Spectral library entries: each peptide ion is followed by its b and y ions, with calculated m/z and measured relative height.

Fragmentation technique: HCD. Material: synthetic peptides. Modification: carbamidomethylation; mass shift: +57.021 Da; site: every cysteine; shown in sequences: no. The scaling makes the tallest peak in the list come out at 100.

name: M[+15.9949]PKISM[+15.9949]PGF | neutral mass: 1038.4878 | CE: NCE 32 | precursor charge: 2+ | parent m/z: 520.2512
# mass,rel. int. [%],annotation
166.086,16,y1
223.108,6,y2
245.095,8,b2
320.160,100,y3
360.675,25,b6++
373.190,6,b3
409.201,6,b7++
437.712,16,b8++
467.196,1,y4
486.274,10,b4
573.307,11,b5
720.342,73,b6
795.407,2,y7
874.416,6,b8
892.460,3,y8
//

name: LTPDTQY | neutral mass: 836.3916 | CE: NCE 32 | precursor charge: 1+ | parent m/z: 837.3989
# mass,rel. int. [%],annotation
215.139,8,b2
310.140,21,y2
411.187,20,y3
623.267,100,y5
656.325,3,b6
724.315,7,y6
//

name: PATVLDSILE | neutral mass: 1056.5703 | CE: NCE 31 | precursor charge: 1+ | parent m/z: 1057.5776
# mass,rel. int. [%],annotation
169.097,22,b2
261.145,7,y2
270.145,91,b3
369.213,100,b4
482.297,56,b5
597.324,99,b6
684.356,56,b7
689.372,3,y6
797.440,18,b8
910.524,7,b9
//

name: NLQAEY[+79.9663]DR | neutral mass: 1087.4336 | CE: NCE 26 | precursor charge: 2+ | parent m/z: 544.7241
# mass,rel. int. [%],annotation
175.119,4,y1
228.134,29,b2
290.146,3,y2
331.613,5,y4++
356.193,23,b3
427.230,5,b4
431.161,13,y6++
487.703,9,y7++
533.176,14,y3
662.218,27,y4
733.255,100,y5
861.314,16,y6
974.398,1,y7
//

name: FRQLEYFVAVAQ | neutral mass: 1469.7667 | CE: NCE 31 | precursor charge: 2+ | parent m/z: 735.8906
# mass,rel. int. [%],annotation
147.076,87,y1
218.114,100,y2
304.177,2,b2
317.182,10,y3
388.219,7,y4
419.216,4,b6++
432.235,2,b3
492.751,22,b7++
542.285,28,b8++
545.319,3,b4
577.803,13,b9++
674.362,16,b5
837.425,17,b6
984.494,38,b7
1083.562,30,b8
1154.599,65,b9
1253.668,39,b10
1324.705,19,b11
//

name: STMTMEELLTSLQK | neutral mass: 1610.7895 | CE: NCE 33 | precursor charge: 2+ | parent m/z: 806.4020
# mass,rel. int. [%],annotation
147.113,36,y1
189.087,56,b2
275.171,36,y2
320.127,12,b3
388.255,28,y3
421.175,40,b4
475.287,76,y4
576.335,100,y5
689.419,72,y6
802.503,56,y7
810.301,8,b7
923.385,4,b8
931.546,76,y8
1060.589,100,y9
1191.629,76,y10
1292.677,68,y11
1423.717,20,y12
//

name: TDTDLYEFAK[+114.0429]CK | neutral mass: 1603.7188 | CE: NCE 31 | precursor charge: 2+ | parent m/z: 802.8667
# mass,rel. int. [%],annotation
147.113,6,y1
217.082,56,b2
307.143,28,y2
318.130,10,b3
433.157,49,b4
530.250,3,y7++
546.241,22,b5
549.281,35,y3
586.792,3,y8++
620.318,36,y4
644.306,1,y9++
694.829,5,y10++
709.304,8,b6
752.343,2,y11++
767.387,58,y5
838.346,4,b7
896.429,76,y6
985.415,1,b8
1056.452,1,b9
1059.493,100,y7
1172.577,24,y8
1287.604,15,y9
1388.651,8,y10
//